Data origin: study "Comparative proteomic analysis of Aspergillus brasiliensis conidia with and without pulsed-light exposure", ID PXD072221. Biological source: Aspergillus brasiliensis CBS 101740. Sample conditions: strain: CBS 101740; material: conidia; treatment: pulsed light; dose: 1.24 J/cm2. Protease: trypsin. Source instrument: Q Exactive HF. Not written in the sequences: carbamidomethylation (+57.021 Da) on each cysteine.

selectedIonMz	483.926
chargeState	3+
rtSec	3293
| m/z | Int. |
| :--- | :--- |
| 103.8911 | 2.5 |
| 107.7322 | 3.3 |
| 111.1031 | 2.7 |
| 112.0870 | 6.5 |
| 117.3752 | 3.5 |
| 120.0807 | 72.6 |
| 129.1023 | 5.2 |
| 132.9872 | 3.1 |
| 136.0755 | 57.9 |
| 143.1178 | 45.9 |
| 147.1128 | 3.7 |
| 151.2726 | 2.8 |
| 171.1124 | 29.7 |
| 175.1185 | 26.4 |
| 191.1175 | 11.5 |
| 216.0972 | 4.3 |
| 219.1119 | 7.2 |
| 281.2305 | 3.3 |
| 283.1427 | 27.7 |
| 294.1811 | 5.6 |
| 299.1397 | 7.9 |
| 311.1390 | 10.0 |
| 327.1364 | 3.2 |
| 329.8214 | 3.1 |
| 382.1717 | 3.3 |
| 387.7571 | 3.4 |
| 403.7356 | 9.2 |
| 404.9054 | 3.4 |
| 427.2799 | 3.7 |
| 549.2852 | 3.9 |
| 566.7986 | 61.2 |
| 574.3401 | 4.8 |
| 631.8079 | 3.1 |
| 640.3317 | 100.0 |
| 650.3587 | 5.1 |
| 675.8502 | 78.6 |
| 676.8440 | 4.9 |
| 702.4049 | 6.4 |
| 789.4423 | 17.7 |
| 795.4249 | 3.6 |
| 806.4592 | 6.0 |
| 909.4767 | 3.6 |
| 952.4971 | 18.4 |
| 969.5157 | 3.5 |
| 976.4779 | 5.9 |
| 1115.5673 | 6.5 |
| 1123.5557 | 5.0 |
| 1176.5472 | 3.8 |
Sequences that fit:
  VAFYYSQFLRR (prob. 99%)
Mods: none | Bond coverage: 6 of 10 | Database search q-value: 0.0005 | Protein: Nephrocystin 3-like N-terminal domain-containing protein (ASPBRDRAFT_162737, A0A1L9U5M6) | Protein positions: 965-975 | Organism: Aspergillus brasiliensis | Observed mass: 1448.756 Da | Residues whose order the peaks leave open: S6-R10
Peaks accounted for:
y9^2 640.3317
y10^2 675.8502
F immonium 120.0807
y8^2 566.7986
Y immonium 136.0755
a2 143.1178
b2 171.1124
int. FY-CO 283.1427
y1 175.1185
y7-NH3 952.4971
y6-NH3 789.4423
int. AF-CO 191.1175
int. FY 311.1390
y6^2 403.7356
int. AF 219.1119
R-NH3 immonium 112.0870
y8-NH3 1115.5673
y5-NH3 702.4049
y6 806.4592
y4-NH3 574.3401
int. SQ 216.0972
y3-NH3 427.2799
y7 969.5157